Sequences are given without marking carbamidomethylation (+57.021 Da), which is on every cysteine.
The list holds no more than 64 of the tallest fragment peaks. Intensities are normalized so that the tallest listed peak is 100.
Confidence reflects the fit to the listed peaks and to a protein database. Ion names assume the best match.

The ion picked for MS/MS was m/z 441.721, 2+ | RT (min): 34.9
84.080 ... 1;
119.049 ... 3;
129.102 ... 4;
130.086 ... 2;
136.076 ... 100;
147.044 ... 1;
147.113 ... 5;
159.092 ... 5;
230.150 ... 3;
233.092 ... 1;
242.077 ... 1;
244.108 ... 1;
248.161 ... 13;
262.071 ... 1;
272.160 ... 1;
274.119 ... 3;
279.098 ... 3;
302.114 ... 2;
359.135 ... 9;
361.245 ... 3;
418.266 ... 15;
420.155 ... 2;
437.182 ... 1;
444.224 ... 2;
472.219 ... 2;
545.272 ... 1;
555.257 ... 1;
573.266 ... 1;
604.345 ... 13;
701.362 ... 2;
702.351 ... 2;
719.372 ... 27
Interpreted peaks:
y1 +K	147.113
y2 +T	248.161
y3 +L	361.245
y4 +G	418.266
y5 +W	604.345
y6 +N[Deamidated]	719.372
b2 +YN[Deamidated]	279.098
y1-H2O	129.102
y1-NH3	130.086
y2-H2O	230.150
y6-H2O	701.362
y6-NH3	702.351
b2-NH3	262.071
a3	437.182
int(WG)	244.108
int(GLT)	272.160
int(N[Deamidated]W-CO)	274.119
int(N[Deamidated]W)	302.114
int(N[Deamidated]WG)	359.135
int(N[Deamidated]WGL)	472.219
K-NH3 immonium	84.080
Y immonium	136.076
W immonium	159.092
First choice: YN[Deamidated]WGLTK
Confidence: very strong
Not ruled out: none
Chemical formula: C42H59N9O12; Precursor neutral mass: 881.427 Da; Stretches of unproven order: none

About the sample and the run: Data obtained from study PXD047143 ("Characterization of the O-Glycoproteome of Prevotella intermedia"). The sample material stems from Prevotella intermedia ATCC 25611 = DSM 20706. Proteins were digested with trypsin. The spectra were recorded on Orbitrap Fusion Lumos.